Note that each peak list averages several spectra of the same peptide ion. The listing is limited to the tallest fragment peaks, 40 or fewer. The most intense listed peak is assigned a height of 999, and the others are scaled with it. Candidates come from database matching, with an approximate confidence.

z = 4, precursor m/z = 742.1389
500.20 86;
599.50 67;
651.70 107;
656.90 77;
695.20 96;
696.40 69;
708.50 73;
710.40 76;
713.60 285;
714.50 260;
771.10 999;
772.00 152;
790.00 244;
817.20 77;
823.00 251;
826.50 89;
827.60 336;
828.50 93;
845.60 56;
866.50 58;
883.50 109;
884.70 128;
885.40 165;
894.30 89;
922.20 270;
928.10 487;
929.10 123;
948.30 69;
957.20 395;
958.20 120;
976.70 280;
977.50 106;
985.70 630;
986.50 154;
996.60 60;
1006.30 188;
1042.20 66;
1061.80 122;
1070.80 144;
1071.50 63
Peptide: AITDVVNIGIGGSDLGPYM(+15.99)VTEALRPYK
Assignment confidence: strong
Formula: C132H213N33O42S; Calculated monoisotopic mass: 2964.5267 Da; Source protein: Glucose-6-phosphate isomerase (pgi, P0A6T1); Protein positions: 146-173; Organism: Escherichia coli
Ions assigned:
ion	m/z
y(13)++	771.10
y(18)++	985.70
y(26)+++	928.10
y(17)++	957.20
y(14)++	827.60
b(15)++ or b(7)	713.60
y(18)-H2O++	976.70
y(23)+++	823.00
y(22)+++	790.00
y(15)++	885.40
y(20)++	1070.80
b(9)	883.50
y(19)+++ or b(7)-H2O	695.20
y(25)+++	894.30
b(8)	826.50
b(5)	500.20
b(14)++	656.90
y(19)++	1042.20
b(10)	996.60
b(9)-NH3	866.50

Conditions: The sample was taken from Escherichia coli. Tandem mass spectra were obtained by CID. Expect fragment mass errors of up to 0.5 m/z.